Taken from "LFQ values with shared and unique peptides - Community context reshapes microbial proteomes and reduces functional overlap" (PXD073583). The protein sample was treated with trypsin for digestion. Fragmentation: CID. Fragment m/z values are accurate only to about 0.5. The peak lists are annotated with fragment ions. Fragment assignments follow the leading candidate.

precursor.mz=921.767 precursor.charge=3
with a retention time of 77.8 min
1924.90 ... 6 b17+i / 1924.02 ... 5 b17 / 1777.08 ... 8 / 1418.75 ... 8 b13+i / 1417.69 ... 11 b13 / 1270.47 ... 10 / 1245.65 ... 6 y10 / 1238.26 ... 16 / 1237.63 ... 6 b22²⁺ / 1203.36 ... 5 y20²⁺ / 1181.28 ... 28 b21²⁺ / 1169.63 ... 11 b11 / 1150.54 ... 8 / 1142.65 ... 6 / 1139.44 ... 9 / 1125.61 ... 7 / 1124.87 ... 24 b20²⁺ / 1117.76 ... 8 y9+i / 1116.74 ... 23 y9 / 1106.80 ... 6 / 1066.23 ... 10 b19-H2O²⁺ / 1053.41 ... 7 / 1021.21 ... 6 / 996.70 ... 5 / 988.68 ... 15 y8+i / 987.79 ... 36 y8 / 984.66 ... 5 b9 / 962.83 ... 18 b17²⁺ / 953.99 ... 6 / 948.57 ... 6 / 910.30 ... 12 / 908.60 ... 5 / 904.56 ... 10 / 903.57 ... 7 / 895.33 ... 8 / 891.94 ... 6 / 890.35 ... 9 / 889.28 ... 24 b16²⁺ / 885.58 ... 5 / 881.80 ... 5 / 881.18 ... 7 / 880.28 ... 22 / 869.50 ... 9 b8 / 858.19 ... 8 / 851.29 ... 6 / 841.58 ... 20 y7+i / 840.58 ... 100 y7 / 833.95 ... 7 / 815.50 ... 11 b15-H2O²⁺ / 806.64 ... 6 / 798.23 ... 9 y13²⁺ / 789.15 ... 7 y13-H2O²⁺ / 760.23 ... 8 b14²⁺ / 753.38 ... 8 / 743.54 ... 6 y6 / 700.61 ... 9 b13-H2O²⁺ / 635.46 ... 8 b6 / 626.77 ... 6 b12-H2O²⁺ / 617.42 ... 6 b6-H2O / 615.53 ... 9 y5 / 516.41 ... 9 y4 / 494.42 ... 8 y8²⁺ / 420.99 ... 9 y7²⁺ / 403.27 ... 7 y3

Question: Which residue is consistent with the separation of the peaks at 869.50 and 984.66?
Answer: The match is aspartate (D): gap 115.16, residue mass 115.03.

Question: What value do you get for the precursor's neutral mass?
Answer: Mass (neutral) 2762.279 Da, computed as (m/z − 1.00728) × 3.

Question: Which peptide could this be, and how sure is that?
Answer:
1) SSALEM(+15.99)AYDNATFTEEFPQVLIDR | almost certain